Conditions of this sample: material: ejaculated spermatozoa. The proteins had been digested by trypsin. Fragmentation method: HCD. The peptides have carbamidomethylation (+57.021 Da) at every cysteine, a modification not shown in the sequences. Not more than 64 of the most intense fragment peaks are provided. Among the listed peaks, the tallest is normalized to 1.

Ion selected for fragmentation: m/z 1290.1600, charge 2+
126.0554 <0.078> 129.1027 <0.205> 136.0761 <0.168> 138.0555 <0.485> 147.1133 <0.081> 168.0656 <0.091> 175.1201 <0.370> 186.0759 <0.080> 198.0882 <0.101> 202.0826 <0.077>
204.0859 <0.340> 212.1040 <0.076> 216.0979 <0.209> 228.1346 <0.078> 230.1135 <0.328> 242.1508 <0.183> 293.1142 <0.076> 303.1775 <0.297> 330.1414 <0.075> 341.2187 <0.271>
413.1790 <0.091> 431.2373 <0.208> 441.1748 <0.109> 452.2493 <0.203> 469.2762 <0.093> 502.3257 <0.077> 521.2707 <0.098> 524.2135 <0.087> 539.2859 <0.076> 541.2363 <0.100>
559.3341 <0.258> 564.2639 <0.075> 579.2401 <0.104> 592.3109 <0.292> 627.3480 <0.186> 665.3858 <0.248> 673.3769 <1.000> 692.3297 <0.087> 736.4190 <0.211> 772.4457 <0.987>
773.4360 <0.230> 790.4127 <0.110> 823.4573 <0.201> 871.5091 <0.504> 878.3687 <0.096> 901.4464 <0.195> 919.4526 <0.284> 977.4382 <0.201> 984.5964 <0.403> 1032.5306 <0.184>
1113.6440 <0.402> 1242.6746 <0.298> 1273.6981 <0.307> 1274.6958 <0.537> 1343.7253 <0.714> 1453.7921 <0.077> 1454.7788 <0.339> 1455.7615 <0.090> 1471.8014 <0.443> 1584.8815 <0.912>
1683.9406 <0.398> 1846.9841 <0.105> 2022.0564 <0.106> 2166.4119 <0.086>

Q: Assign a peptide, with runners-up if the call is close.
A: TQGGSQSSYVLQTEELVVNKQQR - almost certain

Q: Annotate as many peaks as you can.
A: [(136.0761, "immonium Y"), (175.1201, "y1+"), (198.0882, "int SQ-H2O"), (202.0826, "int GGS"), (212.1040, "b2-H2O+"), (216.0979, "int SQ"), (230.1135, "b2+"), (242.1508, "int LQ"), (303.1775, "y2+"), (330.1414, "int QGGS"), (341.2187, "int VLQ"), (413.1790, "b5-H2O+"), (431.2373, "y3+"), (541.2363, "b6-H2O+"), (559.3341, "y4+"), (673.3769, "y5+"), (772.4457, "y6+"), (871.5091, "y7+"), (878.3687, "b9-H2O+"), (977.4382, "b10-H2O+"), (984.5964, "y8+"), (1113.6440, "y9+"), (1242.6746, "y10+"), (1343.7253, "y11+"), (1453.7921, "y12-H2O+"), (1454.7788, "y12-NH3+"), (1471.8014, "y12+"), (1584.8815, "y13+"), (1683.9406, "y14+"), (1846.9841, "y15+")]

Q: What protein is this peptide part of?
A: Semenogelin-2 (SEMG2, Q02383), residues 186 to 208.

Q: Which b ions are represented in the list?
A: b2.